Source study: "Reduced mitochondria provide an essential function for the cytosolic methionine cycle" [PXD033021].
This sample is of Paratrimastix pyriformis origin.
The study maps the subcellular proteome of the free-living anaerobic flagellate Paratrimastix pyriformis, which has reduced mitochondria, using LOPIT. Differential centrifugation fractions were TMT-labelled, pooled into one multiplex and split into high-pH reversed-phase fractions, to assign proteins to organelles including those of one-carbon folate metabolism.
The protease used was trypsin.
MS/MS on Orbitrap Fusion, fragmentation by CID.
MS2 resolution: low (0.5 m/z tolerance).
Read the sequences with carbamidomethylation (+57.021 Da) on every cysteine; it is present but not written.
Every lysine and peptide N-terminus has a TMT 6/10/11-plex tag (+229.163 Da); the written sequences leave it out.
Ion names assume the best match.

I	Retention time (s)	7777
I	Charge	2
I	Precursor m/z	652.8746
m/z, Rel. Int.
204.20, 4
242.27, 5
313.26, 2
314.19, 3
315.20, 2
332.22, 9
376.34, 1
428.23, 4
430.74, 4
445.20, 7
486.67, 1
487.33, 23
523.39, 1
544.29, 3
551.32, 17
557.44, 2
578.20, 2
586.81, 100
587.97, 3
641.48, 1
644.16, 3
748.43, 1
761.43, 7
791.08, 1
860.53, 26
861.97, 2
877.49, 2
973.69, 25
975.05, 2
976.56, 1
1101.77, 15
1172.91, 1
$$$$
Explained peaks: y2 204.20; y3-18 314.19; y3 332.22; y4 445.20; y5 544.29; b3 557.44; precursor-18^2+ 644.16; b5 761.43; b6 860.53; y8 877.49; b7 973.69; b8 1101.77
Proposed sequence: VVEGFVIQAN, 99%
Chemical formula: C57[13C]4H98N13[15N]O17 | Mass error: +0.6 ppm | Cleavages seen: 6 of 9 | Protein: Methionyl-tRNA synthetase (PAPYR_8011, A0ABQ8UIQ8) | Protein positions: 258-267 | Organism: Paratrimastix pyriformis | Peptide ends: one end was not made by the enzyme